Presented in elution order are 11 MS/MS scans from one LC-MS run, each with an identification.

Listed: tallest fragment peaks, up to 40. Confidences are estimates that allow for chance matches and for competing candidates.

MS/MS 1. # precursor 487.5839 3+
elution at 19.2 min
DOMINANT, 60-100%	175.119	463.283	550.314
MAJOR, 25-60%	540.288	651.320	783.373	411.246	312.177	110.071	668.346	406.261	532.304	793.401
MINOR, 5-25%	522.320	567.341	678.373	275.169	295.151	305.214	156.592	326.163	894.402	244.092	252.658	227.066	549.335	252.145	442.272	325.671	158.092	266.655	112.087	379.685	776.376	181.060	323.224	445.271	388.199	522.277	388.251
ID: [+304.2071]-TGSQDQEVHR
How sure: very strong, 99%
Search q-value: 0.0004
From protein: Endoglin (ENG, P17813)
Peak labels: 110.07 = immonium H; 112.09 = immonium R-NH3; 156.59 = y2++; 158.09 = y1-NH3; 175.12 = y1; 244.09 = int(QD); 295.15 = y2-NH3; 305.21 = cleaved tag; 312.18 = y2; 325.67 = y5-H2O++; 326.16 = y5-NH3++; 406.26 = b1; 411.25 = y3; 445.27 = b2-H2O; 463.28 = b2; 522.28 = y4-H2O; 522.32 = a3; 532.30 = b3-H2O; 540.29 = y4; 550.31 = b3; 651.32 = y5-NH3; 668.35 = y5; 678.37 = b4; 776.38 = b5-NH3; 783.37 = y6; 793.40 = b5; 894.40 = y7-NH3

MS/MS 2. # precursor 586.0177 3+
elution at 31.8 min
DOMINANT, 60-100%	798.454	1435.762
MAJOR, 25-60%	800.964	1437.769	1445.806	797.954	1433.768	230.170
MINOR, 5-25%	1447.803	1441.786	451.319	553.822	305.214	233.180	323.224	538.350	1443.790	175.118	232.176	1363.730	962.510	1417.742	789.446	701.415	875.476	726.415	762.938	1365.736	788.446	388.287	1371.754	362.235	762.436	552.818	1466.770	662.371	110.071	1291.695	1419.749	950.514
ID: [+304.2071]-GK[+304.2071]SSSYSK[+304.2071]
How sure: strong, 90%
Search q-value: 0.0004
From protein: Fibrinogen alpha chain (FGA, P02671)
Peak labels: 305.21 = cleaved tag; 362.24 = b1; 451.32 = y1; 538.35 = y2; 701.42 = y3; 788.45 = y4; 875.48 = y5; 962.51 = y6

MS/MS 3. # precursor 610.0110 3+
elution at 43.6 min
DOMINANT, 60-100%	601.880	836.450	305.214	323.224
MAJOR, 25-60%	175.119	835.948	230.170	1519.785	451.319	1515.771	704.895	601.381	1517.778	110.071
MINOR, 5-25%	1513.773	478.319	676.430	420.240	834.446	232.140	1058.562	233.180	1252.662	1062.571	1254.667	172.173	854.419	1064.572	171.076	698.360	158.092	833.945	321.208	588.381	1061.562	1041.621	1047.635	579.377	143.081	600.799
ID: [+304.2071]-DFGTEAARPQK[+304.2071]
How sure: strong, 90%
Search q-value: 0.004
From protein: Sclerostin (SOST, Q9BQB4)
Peak labels: 305.21 = cleaved tag; 420.24 = b1; 451.32 = y1; 579.38 = y2; 676.43 = y3; 704.90 = y10++; 854.42 = b5

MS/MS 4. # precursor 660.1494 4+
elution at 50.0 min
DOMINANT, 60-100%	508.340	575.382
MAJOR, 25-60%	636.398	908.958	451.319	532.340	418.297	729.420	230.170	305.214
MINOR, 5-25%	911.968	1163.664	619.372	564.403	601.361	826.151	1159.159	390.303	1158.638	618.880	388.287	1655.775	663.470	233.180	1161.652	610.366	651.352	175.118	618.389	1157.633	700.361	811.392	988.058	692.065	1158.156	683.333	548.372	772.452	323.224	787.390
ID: [+304.2071]-K[+304.2071]TEK[+304.2071]EESTEVLK[+304.2071]
How sure: strong, 90%
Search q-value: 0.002
From protein: Calpastatin (CAST, P20810)
Peak labels: 305.21 = cleaved tag; 451.32 = y1; 564.40 = y2; 663.47 = y3; 692.07 = b10+++; 988.06 = b9++

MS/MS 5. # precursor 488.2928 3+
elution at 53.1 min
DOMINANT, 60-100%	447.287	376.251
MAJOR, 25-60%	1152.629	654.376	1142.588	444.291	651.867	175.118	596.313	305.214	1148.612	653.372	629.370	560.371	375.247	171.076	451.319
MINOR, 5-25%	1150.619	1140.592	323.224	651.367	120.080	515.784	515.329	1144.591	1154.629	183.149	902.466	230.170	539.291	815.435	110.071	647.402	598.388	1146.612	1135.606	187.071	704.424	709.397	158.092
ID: [+304.2071]-FGERAFK[+304.2071]
How sure: strong, 90%
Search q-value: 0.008
From protein: Albumin (ALB, P02768)
Peak labels: 120.08 = immonium F; 305.21 = cleaved tag; 451.32 = y1; 598.39 = y2

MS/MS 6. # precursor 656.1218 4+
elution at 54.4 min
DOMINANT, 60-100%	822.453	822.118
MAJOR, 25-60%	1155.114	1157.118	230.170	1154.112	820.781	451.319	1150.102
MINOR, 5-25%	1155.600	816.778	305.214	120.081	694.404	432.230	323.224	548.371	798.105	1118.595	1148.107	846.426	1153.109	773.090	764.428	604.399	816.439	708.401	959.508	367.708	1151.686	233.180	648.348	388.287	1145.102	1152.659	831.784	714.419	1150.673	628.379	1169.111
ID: [+304.2071]-ASRDEIFATAK[+304.2071]ENEK[+304.2071]
How sure: very strong, 99%
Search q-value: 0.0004
From protein: Myosin-11 (MYH11, P35749)
Peak labels: 120.08 = immonium F; 305.21 = cleaved tag; 367.71 = b4++; 432.23 = b5++; 451.32 = y1; 628.38 = y5++; 648.35 = b9++; 694.40 = y3; 714.42 = y7++; 846.43 = b5-NH3; 959.51 = b6-NH3

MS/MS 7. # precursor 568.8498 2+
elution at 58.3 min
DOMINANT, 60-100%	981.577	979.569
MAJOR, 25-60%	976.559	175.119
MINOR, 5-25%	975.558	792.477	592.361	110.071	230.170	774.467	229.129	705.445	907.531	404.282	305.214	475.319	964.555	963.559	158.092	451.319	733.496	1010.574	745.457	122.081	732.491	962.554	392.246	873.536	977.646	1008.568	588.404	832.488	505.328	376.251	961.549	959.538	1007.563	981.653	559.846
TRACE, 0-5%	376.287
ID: [+304.2071]-SISISVAR
How sure: very strong, 99%
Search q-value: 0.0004
From protein: Keratin, type II cytoskeletal 1 (KRT1, P04264)
Peak labels: 158.09 = y1-NH3; 175.12 = y1; 229.13 = y2-NH3; 305.21 = cleaved tag; 392.25 = b1; 505.33 = b2; 559.85 = precursor-H2O++; 592.36 = b3; 705.45 = b4; 745.46 = y7; 774.47 = b5-H2O; 792.48 = b5; 873.54 = b6-H2O

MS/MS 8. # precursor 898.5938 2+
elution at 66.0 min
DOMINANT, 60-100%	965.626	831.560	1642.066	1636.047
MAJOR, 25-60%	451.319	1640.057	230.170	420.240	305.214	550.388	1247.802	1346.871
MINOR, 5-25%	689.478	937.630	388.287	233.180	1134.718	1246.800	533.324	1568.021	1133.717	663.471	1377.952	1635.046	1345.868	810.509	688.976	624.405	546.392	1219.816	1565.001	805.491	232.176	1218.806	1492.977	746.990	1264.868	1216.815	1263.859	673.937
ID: [+304.2071]-DLK[+304.2071]PAIVK[+304.2071]
How sure: very strong, 99%
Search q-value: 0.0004
Peak labels: 305.21 = cleaved tag; 420.24 = b1; 451.32 = y1; 533.32 = b2; 546.39 = int(LK[+304.2071]); 550.39 = y2; 663.47 = y3; 688.98 = y7++; 831.56 = y5; 937.63 = a3; 965.63 = b3; 1133.72 = b5; 1134.72 = b5 M+1; 1218.81 = a6; 1219.82 = a6 M+1; 1246.80 = b6; 1247.80 = b6 M+1; 1263.86 = y6; 1264.87 = y6 M+1; 1345.87 = b7

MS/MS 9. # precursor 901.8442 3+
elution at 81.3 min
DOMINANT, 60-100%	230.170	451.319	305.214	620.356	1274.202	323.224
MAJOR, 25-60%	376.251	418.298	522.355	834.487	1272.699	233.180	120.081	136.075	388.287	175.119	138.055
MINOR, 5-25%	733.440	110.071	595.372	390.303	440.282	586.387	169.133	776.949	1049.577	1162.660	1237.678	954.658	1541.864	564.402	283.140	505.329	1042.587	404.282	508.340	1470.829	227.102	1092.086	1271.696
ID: [+304.2071]-ISDLTTNLAEEEEK[+304.2071]AK[+304.2071]
How sure: very strong, 99%
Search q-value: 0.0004
From protein: Myosin-11 (MYH11, P35749)
Peak labels: 305.21 = cleaved tag; 390.30 = a1; 418.30 = b1; 451.32 = y1; 505.33 = b2; 522.36 = y2; 620.36 = b3; 733.44 = b4; 834.49 = b5; 954.66 = y3; 1042.59 = y13++; 1049.58 = b7; 1162.66 = b8; 1470.83 = y7; 1541.86 = y8

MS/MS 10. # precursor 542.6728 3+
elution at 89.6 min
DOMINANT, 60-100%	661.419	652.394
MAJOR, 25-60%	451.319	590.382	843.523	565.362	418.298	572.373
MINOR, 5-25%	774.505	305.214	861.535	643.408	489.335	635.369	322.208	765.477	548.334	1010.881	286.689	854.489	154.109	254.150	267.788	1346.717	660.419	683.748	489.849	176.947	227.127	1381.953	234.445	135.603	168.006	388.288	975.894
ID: [+304.2071]-LATALSLSNK[+304.2071]
How sure: very strong, 99%
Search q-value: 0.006
From protein: Apolipoprotein B-100 (APOB, P04114)
Peak labels: 305.21 = cleaved tag; 418.30 = b1; 451.32 = y1; 489.34 = b2; 548.33 = y2-NH3; 565.36 = y2; 572.37 = b3-H2O; 590.38 = b3; 635.37 = y3-NH3; 643.41 = b4-H2O; 652.39 = y3; 661.42 = b4; 765.48 = y4; 774.51 = b5; 843.52 = b6-H2O; 861.54 = b6

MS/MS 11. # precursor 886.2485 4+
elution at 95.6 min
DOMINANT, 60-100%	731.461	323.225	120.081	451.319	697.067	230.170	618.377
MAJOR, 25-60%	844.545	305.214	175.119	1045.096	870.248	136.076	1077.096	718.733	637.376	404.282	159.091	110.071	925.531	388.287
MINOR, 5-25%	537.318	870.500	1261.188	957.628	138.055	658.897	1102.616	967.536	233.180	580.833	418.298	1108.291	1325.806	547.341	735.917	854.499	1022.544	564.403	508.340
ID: [+304.2071]-ELAILLGM[+15.9949]LDPAEK[+304.2071]DEK[+304.2071]GM[+15.9949]PVTAR
How sure: strong, 90%
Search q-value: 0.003
From protein: Peroxiredoxin-6 (PRDX6, P30041)
Peak labels: 175.12 = y1; 305.21 = cleaved tag; 547.34 = b2; 618.38 = b3; 731.46 = b4; 844.55 = b5; 870.25 = precursor-CH4SO++++; 870.50 = precursor-CH4SO++++ M+1; 957.63 = b6; 1045.10 = y14-CH4SO++; 1077.10 = y14++; 1325.81 = b10-CH4SO

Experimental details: Sample source (organism): Homo sapiens. Digestion was done with trypsin. Fragment spectra were generated by HCD and measured on Orbitrap Exploris 480.